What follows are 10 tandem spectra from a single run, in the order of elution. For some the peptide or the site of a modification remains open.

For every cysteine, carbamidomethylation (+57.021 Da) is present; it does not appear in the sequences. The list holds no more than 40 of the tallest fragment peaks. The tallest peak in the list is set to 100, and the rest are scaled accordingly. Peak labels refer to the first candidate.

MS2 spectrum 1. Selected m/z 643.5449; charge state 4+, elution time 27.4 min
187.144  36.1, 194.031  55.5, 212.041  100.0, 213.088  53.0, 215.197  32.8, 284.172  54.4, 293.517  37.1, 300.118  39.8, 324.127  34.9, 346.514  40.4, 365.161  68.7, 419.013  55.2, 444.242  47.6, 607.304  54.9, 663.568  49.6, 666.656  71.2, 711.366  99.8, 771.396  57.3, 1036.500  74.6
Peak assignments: 284.172 y2, 300.118 PDS internal, 711.366 y13²⁺, 771.396 y6, 1036.500 y9
ID: CPSMSTPDSWGVTKGHADLMQHK at M+1, 60% or another sequence or form, 40%

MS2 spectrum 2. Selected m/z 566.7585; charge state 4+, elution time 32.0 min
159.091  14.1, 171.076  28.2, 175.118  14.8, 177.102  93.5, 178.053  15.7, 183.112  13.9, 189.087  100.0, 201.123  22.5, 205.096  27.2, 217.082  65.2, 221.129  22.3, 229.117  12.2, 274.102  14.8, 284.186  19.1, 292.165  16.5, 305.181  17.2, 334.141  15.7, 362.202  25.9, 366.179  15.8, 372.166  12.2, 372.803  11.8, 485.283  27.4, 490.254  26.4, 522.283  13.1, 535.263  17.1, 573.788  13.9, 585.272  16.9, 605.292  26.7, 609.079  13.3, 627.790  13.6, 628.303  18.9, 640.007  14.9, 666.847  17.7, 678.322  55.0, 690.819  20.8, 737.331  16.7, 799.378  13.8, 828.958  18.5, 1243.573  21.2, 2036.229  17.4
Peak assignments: 189.087 a2, 201.123 y2-NH3, 217.082 b2, 274.102 b3, 305.181 y3, 334.141 EGF internal, 362.202 y4, 366.179 HLD internal, 372.166 AYH internal, 605.292 y6, 690.819 y12²⁺, 1243.573 y11
ID: SEGFEVAYHHLDICDQGSAK at M+1, 90%
Bond coverage: 7 of 19
Order taken from the database: S1-E2, F4-Y8, H10-C14, D15-Q16, S18-K20

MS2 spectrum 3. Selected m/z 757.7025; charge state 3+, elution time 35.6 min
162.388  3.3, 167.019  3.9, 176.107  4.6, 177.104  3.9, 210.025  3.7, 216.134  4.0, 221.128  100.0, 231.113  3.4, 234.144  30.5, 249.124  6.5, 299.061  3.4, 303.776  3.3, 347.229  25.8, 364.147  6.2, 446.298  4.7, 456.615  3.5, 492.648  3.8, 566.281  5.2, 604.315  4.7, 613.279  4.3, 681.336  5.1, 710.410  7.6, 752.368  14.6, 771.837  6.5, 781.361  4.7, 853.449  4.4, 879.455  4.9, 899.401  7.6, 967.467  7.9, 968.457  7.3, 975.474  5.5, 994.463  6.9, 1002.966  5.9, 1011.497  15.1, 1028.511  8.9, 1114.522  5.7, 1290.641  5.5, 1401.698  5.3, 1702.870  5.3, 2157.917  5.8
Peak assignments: 216.134 y2-H2O, 221.128 a2, 231.113 b2-H2O, 234.144 y2, 249.124 b2, 347.229 y3, 364.147 b3, 446.298 y4, 613.279 b10-NH3²⁺, 710.410 y6, 771.837 b13-H2O²⁺, 967.467 b8, 1002.966 y17-NH3²⁺, 1011.497 y17²⁺, 1028.511 y9, 1114.522 b9
ID: TFDGKRFDFQGTCTYVLSK at M+1, 99%
Bond coverage: 9 of 18
Order taken from the database: T1-F2, G4-D8, G11-C13, T14-Y15, S18-K19

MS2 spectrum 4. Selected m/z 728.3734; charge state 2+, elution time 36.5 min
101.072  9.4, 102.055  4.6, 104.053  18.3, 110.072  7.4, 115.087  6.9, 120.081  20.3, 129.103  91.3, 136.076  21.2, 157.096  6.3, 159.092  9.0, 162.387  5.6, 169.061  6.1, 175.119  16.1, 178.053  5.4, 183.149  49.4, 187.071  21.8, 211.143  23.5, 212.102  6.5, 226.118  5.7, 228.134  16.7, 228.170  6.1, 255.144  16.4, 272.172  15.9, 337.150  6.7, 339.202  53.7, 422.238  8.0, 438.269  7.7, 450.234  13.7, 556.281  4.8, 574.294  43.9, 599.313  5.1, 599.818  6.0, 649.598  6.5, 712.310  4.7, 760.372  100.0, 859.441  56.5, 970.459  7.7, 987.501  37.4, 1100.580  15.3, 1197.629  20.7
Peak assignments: 101.072 immonium Q, 102.055 a1, 159.092 immonium W, 169.061 b2-H2O, 175.119 y1, 183.149 PL-CO internal, 187.071 b2, 211.143 PL internal, 226.118 GAP internal, 228.134 QV internal, 255.144 y2-NH3, 272.172 y2, 337.150 b4-H2O, 339.202 PLQ internal, 438.269 PLQV internal, 450.234 b5-H2O, 556.281 y6-H2O, 574.294 y6, 760.372 y7, 859.441 y8, 987.501 y9, 1100.580 y10, 1197.629 y11
ID: EGAPLQVWGSGTPR at M+1, 99%
Bond coverage: 9 of 13
Order taken from the database: E1-G2, G9-T12

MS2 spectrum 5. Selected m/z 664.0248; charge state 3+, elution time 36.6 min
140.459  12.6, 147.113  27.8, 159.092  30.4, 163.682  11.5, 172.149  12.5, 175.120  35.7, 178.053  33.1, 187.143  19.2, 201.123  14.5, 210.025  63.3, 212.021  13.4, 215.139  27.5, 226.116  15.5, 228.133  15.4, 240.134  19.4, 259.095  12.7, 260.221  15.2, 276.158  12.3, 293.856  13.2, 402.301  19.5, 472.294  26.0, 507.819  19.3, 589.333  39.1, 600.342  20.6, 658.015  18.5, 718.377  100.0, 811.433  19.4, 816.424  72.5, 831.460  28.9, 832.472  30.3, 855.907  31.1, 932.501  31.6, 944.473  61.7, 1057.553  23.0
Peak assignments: 175.120 y1, 187.143 TL-CO internal, 215.139 TL internal, 228.133 b4-NH3²⁺, 472.294 b4, 589.333 y5, 600.342 b5, 658.015 precursor-NH3³⁺, 718.377 y6, 816.424 b7, 831.460 y7, 932.501 y8, 944.473 b8, 1057.553 b9
ID: RTTLQTDQLTIELTAER at M+1, 99%
Bond coverage: 9 of 16
Order taken from the database: R1-L4, T6-D7, L13-E16

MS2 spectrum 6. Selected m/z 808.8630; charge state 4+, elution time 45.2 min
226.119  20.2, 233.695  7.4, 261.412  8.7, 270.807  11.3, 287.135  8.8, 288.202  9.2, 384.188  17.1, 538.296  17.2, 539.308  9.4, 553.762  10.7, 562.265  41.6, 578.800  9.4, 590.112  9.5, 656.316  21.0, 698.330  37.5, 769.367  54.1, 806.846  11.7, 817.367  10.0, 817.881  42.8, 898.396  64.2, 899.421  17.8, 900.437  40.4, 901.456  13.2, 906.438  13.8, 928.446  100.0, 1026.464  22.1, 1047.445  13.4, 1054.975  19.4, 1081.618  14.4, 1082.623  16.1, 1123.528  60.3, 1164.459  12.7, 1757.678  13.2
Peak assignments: 226.119 PQ internal, 287.135 TAN internal, 288.202 y2, 384.188 PTAN internal, 538.296 y4, 562.265 y9²⁺, 656.316 b12²⁺, 698.330 y5, 769.367 y6, 898.396 y7, 928.446 b8, 1026.464 y8, 1123.528 y9
ID: AFMDRHGIPTANWCSFTDPQEACSYIR at M+2, 90%
Bond coverage: 9 of 26
Order taken from the database: A1-I8, P9-N12, W13-D18, S24-Y25, I26-R27

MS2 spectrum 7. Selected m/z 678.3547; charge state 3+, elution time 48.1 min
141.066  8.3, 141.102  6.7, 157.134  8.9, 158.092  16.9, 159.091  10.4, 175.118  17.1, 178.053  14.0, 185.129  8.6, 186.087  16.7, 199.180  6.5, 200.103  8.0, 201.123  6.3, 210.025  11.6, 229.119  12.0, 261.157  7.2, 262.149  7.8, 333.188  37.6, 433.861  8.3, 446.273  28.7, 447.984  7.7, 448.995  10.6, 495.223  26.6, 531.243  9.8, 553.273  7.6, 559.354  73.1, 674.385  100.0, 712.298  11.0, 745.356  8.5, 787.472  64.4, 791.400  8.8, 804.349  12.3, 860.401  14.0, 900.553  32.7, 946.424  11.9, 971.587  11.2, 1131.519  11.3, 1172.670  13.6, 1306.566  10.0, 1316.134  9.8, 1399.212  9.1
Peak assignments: 157.134 AL-CO internal, 158.092 a2, 175.118 y1, 185.129 AL internal, 186.087 b2, 201.123 ID-CO internal, 229.119 ID internal, 262.149 y2, 333.188 y3, 446.273 y4, 495.223 b10²⁺, 559.354 y5, 674.385 y6, 787.472 y7, 860.401 b9, 900.553 y8, 971.587 y9, 1131.519 b12
ID: NAMKGAGTEEAALIDILASR at M+2, 99%
Bond coverage: 12 of 19
Order taken from the database: N1-A2, M3-E9

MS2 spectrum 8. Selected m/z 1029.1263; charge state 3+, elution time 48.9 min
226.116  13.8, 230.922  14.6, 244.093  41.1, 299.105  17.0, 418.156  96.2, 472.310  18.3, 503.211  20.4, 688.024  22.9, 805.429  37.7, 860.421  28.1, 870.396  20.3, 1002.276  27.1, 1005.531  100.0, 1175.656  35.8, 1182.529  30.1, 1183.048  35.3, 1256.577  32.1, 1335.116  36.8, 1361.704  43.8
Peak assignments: 244.093 QD internal, 418.156 b4, 805.429 y6, 1005.531 y8, 1175.656 y10, 1182.529 y21²⁺, 1361.704 y12
ID: SSQDVGFWEGEEEGGEGEGLTVEEMIKR at M+1, 60% or another sequence or form, 40%

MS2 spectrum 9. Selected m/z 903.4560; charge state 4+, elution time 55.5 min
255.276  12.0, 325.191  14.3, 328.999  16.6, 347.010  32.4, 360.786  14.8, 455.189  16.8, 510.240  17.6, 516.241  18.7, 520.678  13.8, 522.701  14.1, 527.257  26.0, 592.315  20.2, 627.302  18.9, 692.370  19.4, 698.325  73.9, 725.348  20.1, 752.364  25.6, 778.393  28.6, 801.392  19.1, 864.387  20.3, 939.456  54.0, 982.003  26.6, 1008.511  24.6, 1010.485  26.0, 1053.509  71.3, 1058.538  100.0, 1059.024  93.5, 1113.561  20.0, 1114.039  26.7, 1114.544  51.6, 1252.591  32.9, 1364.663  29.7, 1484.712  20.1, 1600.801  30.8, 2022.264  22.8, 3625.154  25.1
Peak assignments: 455.189 PQND internal, 527.257 b9²⁺, 592.315 y5, 698.325 b6, 778.393 y6, 939.456 b8, 1053.509 b9, 1058.538 y18²⁺, 1113.561 y19-H2O²⁺, 1114.039 y19-NH3²⁺, 1114.544 y19-NH3²⁺ iso1, 1364.663 y11, 1484.712 y12-NH3, 1600.801 y13
ID: SRPQNDLQNVTLQPGDFVVHIINMDWGMKEK at M+1, 75% or SRPQNDLQNVTLQPGDFVVHIIN(+0.98)MDWGMKEK, 10%

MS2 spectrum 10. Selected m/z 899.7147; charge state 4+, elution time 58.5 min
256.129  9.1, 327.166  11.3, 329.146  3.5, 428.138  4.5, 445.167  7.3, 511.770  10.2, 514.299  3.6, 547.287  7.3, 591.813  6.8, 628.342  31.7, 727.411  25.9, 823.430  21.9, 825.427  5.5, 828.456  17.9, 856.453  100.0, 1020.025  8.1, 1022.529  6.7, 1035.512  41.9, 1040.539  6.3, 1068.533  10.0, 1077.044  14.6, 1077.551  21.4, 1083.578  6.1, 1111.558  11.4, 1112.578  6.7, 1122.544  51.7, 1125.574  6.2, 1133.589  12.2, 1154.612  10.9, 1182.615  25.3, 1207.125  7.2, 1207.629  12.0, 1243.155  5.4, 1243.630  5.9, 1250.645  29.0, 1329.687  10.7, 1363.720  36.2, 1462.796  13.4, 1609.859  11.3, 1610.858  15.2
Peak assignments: 256.129 PSA internal, 327.166 PSAA internal, 329.146 NDV internal, 445.167 NTND internal, 511.770 b10-H2O²⁺, 547.287 b11-H2O²⁺, 591.813 b12²⁺, 628.342 b6, 727.411 b7, 823.430 y6, 828.456 a8, 856.453 b8, 1020.025 y17²⁺, 1022.529 b10-H2O, 1035.512 y8, 1040.539 b10, 1068.533 y18-NH3²⁺, 1077.044 y18²⁺, 1077.551 y18²⁺ iso1, 1122.544 y9, 1133.589 y19²⁺, 1154.612 a12, 1182.615 b12, 1207.125 y20²⁺, 1207.629 y20²⁺ iso1, 1250.645 y10, 1329.687 b13, 1363.720 y11, 1462.796 y12, 1609.859 y13, 1610.858 y13 iso1
ID: ATRAVEVEPSAAFLNTNDVFVLKSPDAMFLWR at M+1, 90%
Bond coverage: 15 of 31
Order taken from the database: A1-E6, P9-S10, T16-V19, P25-D26, A27-R32

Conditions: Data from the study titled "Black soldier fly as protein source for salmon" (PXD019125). Biological source: Salmo salar. Experimental condition: material: skin mucus; time: 7 weeks of feeding. The peptides come from proteins digested with trypsin. These are HCD spectra acquired on Q Exactive.